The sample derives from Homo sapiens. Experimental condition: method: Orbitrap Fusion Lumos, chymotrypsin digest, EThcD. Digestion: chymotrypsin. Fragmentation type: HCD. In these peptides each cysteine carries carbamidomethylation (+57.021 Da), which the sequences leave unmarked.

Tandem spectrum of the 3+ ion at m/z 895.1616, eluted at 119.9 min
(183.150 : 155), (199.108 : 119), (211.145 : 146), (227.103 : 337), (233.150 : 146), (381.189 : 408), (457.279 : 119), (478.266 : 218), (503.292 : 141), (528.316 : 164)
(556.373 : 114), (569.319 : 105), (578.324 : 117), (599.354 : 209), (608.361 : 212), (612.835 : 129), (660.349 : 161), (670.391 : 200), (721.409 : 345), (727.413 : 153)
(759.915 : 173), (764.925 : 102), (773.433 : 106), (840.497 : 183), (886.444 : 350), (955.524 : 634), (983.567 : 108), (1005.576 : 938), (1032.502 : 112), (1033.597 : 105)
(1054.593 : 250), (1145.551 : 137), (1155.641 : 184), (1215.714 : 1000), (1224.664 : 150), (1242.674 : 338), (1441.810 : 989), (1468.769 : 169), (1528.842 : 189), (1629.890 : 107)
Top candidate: ASGKIAAAGLDVTSPEPLPTNHPLLTL (secure)
Modifications: none; Molecular formula: C120H199N31O38; Theoretical neutral mass: 2682.4592 Da; Precursor mass error: +1.4 ppm; Bond coverage: 14 of 26; Protein: Glyoxylate reductase/hydroxypyruvate reductase (GRHPR, Q9UBQ7); Residues: 259-285; Organism: Homo sapiens
Peaks accounted for:
y_2: 233.150
y_5: 556.373
y_9: 1005.576
y_9^2: 503.292
y_11: 1215.714
y_11^2: 608.361
y_13: 1441.810
y_13^2: 721.409
y_14: 1528.842
y_14^2: 764.925
y_15: 1629.890
b_5: 457.279
b_6: 528.316
b_7: 599.354
b_8: 670.391
b_9: 727.413
b_10: 840.497
b_11: 955.524
b_11^2: 478.266
b_12: 1054.593
b_13: 1155.641
b_13^2: 578.324
b_14: 1242.674
b_16: 1468.769
b_13-H2O^2: 569.319
b_14-H2O: 1224.664
b_14-H2O^2: 612.835
internal PL-CO: 183.150
internal PT: 199.108
internal PL: 211.145
internal PE: 227.103
internal PLPTNH: 660.349